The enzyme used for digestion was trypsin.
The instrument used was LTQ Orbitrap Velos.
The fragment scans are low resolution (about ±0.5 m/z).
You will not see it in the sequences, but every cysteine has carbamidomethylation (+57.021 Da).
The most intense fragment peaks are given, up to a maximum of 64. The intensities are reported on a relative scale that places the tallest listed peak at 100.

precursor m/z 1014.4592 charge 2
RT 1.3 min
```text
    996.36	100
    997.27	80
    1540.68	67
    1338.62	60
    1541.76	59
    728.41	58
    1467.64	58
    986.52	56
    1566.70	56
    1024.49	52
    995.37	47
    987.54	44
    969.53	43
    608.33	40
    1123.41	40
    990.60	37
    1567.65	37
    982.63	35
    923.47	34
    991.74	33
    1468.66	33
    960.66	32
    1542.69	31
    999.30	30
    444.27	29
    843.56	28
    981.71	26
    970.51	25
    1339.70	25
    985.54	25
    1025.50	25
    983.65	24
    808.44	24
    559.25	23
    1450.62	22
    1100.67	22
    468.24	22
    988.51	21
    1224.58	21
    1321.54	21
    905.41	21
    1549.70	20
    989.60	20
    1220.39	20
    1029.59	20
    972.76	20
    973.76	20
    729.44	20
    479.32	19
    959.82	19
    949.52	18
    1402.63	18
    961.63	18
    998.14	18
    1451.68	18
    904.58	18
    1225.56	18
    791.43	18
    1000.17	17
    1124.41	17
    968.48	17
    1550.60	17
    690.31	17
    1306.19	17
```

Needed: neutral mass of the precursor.
Neutral mass: 2026.904 Da; formula: (m/z − 1.00728) × 2.

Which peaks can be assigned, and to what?
479.32: y4
608.33: y5
808.44: y7
923.47: y8
1024.49: y9
1123.41: y10
1224.58: y11
1338.62: y12
1467.64: y13
1566.70: y14
690.31: b6
905.41: b8
1321.54: b12
1549.70: b14
791.43: y7-NH3
1450.62: y13-NH3
444.27: b4-H2O
1402.63: b13-H2O
1025.50: y9 isotope
1124.41: y10 isotope
1225.56: y11 isotope
1339.70: y12 isotope
1451.68: y13-NH3 isotope
1468.66: y13 isotope
1550.60: b14 isotope
1567.65: y14 isotope

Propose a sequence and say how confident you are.
1. NM(ox)SIVENTVTDTVEM(ox)ANK (very high)

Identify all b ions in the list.
b6, b8, b12 and b14.

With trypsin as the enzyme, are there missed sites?
No site was missed.

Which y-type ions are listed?
y4, y5, y7, y8, y9, y10, y11, y12, y13 and y14.

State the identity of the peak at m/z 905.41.
m/z 905.41 is labelled b8, which refers to the first 8 residues (NMSIVENT), charge 1+.